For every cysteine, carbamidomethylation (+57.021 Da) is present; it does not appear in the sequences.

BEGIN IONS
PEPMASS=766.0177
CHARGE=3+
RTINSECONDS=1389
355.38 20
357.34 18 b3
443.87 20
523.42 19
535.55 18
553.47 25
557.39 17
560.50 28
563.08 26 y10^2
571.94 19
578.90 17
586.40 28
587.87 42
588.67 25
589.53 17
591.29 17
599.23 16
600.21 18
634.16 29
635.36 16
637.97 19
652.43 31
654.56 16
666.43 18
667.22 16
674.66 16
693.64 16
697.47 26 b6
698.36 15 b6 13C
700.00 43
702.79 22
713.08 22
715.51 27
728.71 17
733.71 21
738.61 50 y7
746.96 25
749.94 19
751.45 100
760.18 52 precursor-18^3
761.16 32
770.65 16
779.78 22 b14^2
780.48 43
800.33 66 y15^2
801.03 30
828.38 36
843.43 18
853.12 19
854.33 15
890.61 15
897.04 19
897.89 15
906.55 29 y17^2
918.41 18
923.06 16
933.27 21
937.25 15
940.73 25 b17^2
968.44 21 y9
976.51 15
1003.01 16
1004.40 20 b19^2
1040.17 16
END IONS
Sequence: TVRQPDGTMGERDDGYTAGNR
Confidence: 0.90
Not ruled out: none close
Modified residues: none
Elemental formula: C91H146N32O36S
Mass error: +0.6 ppm
Share of listed intensity explained: 24%
Backbone bonds with an ion: 8 of 20
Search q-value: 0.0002
Measured neutral mass: 2295.031 Da
Residues the ladder does not order: T1-R3, P5-D6, G7-E11, G15-T17, A18-G19, N20-R21

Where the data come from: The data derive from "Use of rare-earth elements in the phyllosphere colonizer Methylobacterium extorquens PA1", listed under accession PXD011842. Sample organism: Methylorubrum extorquens PA1. Recorded for this sample: strain: PA1; material: bacterial cells; setting: in planta (Arabidopsis thaliana phyllosphere). Protein digestion was performed with trypsin. Instrument = Orbitrap Fusion; fragmentation = HCD. The fragment scans are low resolution (about ±0.5 m/z).